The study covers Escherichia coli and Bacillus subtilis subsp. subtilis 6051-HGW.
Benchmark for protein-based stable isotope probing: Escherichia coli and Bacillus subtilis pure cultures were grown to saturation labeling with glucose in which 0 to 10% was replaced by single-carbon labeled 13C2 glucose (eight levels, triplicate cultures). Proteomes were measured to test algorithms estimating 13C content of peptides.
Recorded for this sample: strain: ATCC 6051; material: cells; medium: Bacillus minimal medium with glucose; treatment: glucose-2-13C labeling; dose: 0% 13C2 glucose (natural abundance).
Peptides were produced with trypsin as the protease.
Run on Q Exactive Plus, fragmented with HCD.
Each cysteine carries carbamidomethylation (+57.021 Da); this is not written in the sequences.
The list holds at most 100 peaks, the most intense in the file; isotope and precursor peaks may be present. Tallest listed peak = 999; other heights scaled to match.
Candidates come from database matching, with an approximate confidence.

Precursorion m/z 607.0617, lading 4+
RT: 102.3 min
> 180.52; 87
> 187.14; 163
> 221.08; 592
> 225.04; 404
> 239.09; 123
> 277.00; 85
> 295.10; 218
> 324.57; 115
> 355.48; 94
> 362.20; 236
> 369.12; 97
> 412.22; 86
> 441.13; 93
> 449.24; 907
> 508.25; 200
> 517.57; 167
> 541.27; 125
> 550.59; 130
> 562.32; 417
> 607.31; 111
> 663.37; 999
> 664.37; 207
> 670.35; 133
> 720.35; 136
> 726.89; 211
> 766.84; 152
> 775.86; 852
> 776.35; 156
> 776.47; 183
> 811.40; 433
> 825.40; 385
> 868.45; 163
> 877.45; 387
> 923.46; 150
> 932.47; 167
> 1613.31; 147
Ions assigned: nothing assigned
Rank 1: no confident match
Observed mass: 2424.218 Da